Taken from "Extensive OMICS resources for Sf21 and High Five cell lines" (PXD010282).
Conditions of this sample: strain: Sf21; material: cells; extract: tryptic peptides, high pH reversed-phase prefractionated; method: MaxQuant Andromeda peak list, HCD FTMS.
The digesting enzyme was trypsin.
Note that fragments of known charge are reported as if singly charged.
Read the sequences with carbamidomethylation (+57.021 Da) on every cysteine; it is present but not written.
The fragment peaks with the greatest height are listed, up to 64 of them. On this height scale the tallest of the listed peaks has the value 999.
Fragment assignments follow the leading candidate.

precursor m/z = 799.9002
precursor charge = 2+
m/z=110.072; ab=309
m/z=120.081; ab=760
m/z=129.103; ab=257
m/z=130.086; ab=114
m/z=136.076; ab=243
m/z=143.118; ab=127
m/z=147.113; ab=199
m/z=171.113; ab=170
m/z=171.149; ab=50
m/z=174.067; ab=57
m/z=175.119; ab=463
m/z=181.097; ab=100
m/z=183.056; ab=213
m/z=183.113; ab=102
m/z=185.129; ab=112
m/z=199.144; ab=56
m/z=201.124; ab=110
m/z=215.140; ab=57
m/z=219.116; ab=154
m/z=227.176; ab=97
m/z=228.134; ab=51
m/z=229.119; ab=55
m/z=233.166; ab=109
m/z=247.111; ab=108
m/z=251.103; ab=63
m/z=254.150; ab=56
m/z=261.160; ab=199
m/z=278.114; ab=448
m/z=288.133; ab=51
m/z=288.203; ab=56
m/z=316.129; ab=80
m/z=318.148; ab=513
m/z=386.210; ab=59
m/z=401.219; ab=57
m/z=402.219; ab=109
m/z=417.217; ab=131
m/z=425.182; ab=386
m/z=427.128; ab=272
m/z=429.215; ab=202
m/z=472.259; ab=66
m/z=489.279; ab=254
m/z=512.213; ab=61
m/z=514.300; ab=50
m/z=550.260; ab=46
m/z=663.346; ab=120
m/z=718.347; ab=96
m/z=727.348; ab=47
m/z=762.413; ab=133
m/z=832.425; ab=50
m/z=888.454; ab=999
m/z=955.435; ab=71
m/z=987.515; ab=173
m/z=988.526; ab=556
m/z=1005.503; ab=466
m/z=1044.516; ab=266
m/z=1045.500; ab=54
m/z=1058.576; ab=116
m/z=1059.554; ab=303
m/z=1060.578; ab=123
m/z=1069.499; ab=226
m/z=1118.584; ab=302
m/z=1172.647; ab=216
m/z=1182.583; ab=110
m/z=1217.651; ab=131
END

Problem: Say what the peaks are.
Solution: 175.119 is y1 | 727.348 is y5 | 1069.499 is y8 | 1182.583 is y9 | 171.113 is b2 | 318.148 is b3 | 417.217 is b4 | 550.260 is y4-CH4SO | 663.346 is y5-CH4SO | 762.413 is y6-CH4SO | 1005.503 is y8-CH4SO | 1118.584 is y9-CH4SO | 1217.651 is y10-CH4SO | 254.150 is b3-CH4SO | 143.118 is a2 | 136.076 is imm Y

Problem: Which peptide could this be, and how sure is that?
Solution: GLM[Oxidation]VLNEVLEM[Oxidation]YR (confidence 99%)

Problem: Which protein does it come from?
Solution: hypoxia-inducible factor-proline dioxygenase (LOC118275365, A0A9R0DDZ4, Spodoptera frugiperda), residues 281 to 293 (shared; other genes: 1).

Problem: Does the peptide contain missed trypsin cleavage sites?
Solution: No missed cleavages.